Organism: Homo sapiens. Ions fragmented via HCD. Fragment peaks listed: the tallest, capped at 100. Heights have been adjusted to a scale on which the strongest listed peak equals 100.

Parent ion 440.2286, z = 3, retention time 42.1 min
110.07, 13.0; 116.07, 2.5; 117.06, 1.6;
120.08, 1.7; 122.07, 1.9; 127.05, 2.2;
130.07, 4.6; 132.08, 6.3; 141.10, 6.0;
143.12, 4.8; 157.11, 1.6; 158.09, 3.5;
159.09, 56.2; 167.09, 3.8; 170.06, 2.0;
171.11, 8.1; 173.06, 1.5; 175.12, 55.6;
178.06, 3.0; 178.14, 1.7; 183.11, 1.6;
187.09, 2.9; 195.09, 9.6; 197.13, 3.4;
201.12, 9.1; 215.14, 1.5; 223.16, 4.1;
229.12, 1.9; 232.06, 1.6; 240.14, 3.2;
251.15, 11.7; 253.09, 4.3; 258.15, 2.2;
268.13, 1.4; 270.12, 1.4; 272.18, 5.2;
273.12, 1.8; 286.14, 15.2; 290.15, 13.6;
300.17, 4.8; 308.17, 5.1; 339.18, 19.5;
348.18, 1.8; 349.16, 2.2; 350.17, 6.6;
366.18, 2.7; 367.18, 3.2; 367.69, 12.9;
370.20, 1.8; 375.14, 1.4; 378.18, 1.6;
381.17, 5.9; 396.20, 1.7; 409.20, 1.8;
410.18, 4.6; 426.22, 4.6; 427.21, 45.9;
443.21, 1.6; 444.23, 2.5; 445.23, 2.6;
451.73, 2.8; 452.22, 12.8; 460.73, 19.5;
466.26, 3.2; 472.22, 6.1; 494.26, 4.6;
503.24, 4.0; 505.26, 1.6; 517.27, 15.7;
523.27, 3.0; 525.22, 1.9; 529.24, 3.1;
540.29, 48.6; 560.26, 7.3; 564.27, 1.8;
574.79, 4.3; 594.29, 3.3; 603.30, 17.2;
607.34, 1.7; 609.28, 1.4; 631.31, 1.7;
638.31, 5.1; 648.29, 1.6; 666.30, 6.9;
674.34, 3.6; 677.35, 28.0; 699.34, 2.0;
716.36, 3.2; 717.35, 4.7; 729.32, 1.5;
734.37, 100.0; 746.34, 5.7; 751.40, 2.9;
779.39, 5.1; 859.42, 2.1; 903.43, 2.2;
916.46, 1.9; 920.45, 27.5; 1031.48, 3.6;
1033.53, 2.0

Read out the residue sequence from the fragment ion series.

Given a precursor m/z of 440.2286 and a charge of 3+, the neutral mass equals 1317.664 Da.

y fragments, read from the C-terminus, starting with one water and one proton (19.018):
y1 175.12: +156.10 = R
y2 290.15: +115.03 = D
y3 427.21: +137.06 = H
y4 540.29: +113.08 = L/I
y5 677.35: +137.06 = H
y6 734.37: +57.02 = G
y7 920.45: +186.08 = W
y8 1033.53: +113.08 = L/I
What remains between the final y ion and the whole peptide (MH+)? 285.14 = a gap (could be E + R, or V + W, in either order)

b series, reading in from the N-terminus, initial value a proton (1.007):
b2 171.11: +170.10 = a gap (could be A + V, or G + L/I, in either order)
b3 286.14: +115.03 = D
b ion 779.39: +493.25 = residues left unassigned

Putting the steps together: [gap 170.10]DLWGHLHDR. This is not a full sequence. L is written for L/I.

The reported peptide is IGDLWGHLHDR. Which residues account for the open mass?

170.10 Da is IG, whose residues add up to 170.106.
Peptide mass: 1317.658 Da (calculated).

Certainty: high, 99%
Peak annotations: 734.37 y6, 159.09 immonium W, 175.12 y1, 540.29 y4, 427.21 y3, 677.35 y5, 920.45 y7, 460.73 y7(2+), 339.18 y5(2+), 603.30 y10(2+), 517.27 y8(2+), 286.14 b3, 290.15 y2, 110.07 immonium H, 367.69 y6(2+), 452.22 y7-NH3(2+), 251.15 internal HL, 195.09 internal GH, 201.12 internal DL-CO, 171.11 b2, 472.22 internal GDLW, 381.17 internal WGH, 272.18 internal LW-CO, 779.39 b7, 308.17 internal GHL, 143.12 a2, 300.17 internal LW, 717.35 y6-NH3, 494.26 internal LWGH, 410.18 y3-NH3, 253.09 internal HD, 574.79 y9(2+), 223.16 internal HL-CO, 503.24 internal HLHD, 167.09 internal GH-CO, 158.09 y1-NH3, 594.29 y10-H2O(2+), 716.36 y6-H2O, 523.27 y4-NH3, 751.40 a7, 451.73 y7-H2O(2+), 366.18 internal LHD, 445.23 internal GHLH, 258.15 a3, 903.43 y7-NH3, 1033.53 y8, 229.12 internal DL, 409.20 y3-H2O, 273.12 y2-NH3, 157.11 y1-H2O, 173.06 internal GD, 268.13 b3-H2O